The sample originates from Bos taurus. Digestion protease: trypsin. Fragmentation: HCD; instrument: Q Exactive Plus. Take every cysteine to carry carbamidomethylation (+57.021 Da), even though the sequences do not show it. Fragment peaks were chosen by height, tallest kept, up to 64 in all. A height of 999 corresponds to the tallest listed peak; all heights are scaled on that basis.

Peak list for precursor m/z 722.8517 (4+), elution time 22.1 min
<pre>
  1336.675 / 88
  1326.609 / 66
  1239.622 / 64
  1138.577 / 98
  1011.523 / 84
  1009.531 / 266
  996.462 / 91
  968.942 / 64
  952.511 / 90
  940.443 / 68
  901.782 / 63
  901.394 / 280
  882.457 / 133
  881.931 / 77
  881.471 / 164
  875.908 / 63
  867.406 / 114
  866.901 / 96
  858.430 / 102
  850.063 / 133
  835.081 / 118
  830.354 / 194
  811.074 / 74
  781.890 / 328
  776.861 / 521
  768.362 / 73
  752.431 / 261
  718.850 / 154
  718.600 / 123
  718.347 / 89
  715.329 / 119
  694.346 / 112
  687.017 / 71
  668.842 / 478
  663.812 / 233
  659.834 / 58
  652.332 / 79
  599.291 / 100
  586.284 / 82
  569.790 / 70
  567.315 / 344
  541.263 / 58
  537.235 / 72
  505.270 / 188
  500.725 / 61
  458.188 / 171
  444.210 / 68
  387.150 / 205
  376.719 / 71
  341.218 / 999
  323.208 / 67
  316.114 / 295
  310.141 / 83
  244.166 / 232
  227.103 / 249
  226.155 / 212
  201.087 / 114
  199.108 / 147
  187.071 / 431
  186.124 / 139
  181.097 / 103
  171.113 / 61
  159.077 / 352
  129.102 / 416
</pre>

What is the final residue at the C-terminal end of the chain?
Lysine, i.e. K.

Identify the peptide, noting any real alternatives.
DAEAAKEDAPKAEPEPTEGAEGKPEPPK [0.99]

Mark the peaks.
y1-H2O (129.10), a2 (159.08), y3^2 (171.11), internal PT-H2O (181.10), internal GK (186.12), b2 (187.07), internal PT (199.11), internal AE (201.09), y2-H2O (226.16), internal EP (227.10), y2 (244.17), b3 (316.11), y3-H2O (323.21), y3 (341.22), y7^2 (376.72), b4 (387.15), internal AKED (444.21), b5 (458.19), y10^2 (505.27), y5 (567.32), y11^2 (569.79), b6 (586.28), b12^2 (599.29), internal PKAEPE (652.33), y13-H2O^2 (659.83), b13^2 (663.81), y13^2 (668.84), y20^3 (687.02), b7 (715.33), precursor-H2O^4 (718.35), precursor-NH3^4 (718.60), precursor-NH3^4 M+1 (718.85), y7 (752.43), b15^2 (776.86), y15^2 (781.89), y23^3 (811.07), b8 (830.35), b25^3 (850.06), y25^3 (858.43), b17-H2O^2 (866.90), b17-H2O^2 M+1 (867.41), b17^2 (875.91), y8 (881.47), y17^2 (881.93), b9 (901.39), y9 (952.51), b19^2 (968.94), y10 (1009.53), y11 (1138.58), y12 (1239.62), b13 (1326.61), y13 (1336.68)

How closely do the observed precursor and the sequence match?
Computed m/z 722.8504, giving +1.9 ppm error.